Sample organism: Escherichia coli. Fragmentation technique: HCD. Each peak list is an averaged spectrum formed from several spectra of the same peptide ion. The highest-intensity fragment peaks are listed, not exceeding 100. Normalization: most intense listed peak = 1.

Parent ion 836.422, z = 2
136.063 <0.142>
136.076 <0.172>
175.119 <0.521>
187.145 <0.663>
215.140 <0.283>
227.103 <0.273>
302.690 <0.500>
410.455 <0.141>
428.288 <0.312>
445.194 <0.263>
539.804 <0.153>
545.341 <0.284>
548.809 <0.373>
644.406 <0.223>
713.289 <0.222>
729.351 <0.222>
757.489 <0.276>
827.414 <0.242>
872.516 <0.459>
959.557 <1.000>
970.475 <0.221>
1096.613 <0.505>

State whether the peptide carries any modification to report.
None to report.

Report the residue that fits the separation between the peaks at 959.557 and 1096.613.
Subtraction gives 137.056, which matches the residue mass of histidine (H) (137.059).

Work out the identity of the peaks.
y1+ +R at 175.119 | y5+ at 545.341 | y6+ +V at 644.406 | y7+ +I at 757.489 | y8+ +D at 872.516 | y9+ +S at 959.557 | y10+ +H at 1096.613 | y10++ at 548.809 | y13++ +DDM at 729.351 | b2+ +TI at 215.140 | b4+ +DD at 445.194 | b6+ +MH at 713.289 | y10-H2O++ at 539.804 | a2+ at 187.145 | prec-H2O++ at 827.414

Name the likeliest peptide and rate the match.
TIDDMHSDIVSAVIR, probability 99%

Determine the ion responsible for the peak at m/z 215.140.
The ion b2+ accounts for m/z 215.140: the first 2 residues (TI), charge 1+.

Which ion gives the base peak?
For m/z 959.557, the assignment is y9+: the last 9 residues (SDIVSAVIR), charge 1+.